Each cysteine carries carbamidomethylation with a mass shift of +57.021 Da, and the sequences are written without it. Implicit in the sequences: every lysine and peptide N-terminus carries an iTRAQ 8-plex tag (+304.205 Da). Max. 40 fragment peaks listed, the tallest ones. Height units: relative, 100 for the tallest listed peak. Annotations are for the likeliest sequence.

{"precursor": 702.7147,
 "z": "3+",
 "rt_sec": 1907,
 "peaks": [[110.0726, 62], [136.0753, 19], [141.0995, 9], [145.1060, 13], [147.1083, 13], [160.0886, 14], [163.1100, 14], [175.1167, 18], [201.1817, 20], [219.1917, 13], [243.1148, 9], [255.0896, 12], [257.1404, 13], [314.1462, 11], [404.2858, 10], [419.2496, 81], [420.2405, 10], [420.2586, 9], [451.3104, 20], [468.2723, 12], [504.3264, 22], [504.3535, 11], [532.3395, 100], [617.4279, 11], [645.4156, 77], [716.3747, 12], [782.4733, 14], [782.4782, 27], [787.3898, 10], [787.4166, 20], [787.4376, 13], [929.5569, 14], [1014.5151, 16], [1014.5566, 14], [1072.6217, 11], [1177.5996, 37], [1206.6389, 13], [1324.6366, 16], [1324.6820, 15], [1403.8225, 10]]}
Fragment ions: 175.1167 is y_1 +R; 716.3747 is y_6; 787.4166 is y_7 +A; 1014.5151 is y_9 +NL; 1177.5996 is y_10 +Y; 1324.6820 is y_11 +F; 419.2496 is b_1 +N; 532.3395 is b_2 +I; 645.4156 is b_3 +I; 782.4782 is b_4 +H; 929.5569 is b_5 +F; 1206.6389 is b_7 +YN; 504.3535 is a_2; 617.4279 is a_3; 314.1462 is internal-ANQ; 110.0726 is immonium H; 136.0753 is immonium Y
Rank 1: NIIHFYNLANQAVER
Posterior probability: 0.99
Modifications: only the fixed ones | Calculated mass: 2105.1325 Da | Precursor mass error: -4.8 ppm | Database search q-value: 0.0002 | Order taken from the database: N10-E14

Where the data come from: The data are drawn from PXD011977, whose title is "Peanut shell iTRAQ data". Sample organism: Arachis hypogaea. Experimental condition: run type: fraction series; material: shell; extract: high-pH reversed-phase peptide fraction; itraq channels: mixed treatment conditions. The protease used was trypsin. The experiment used TripleTOF 5600 as its mass spectrometer.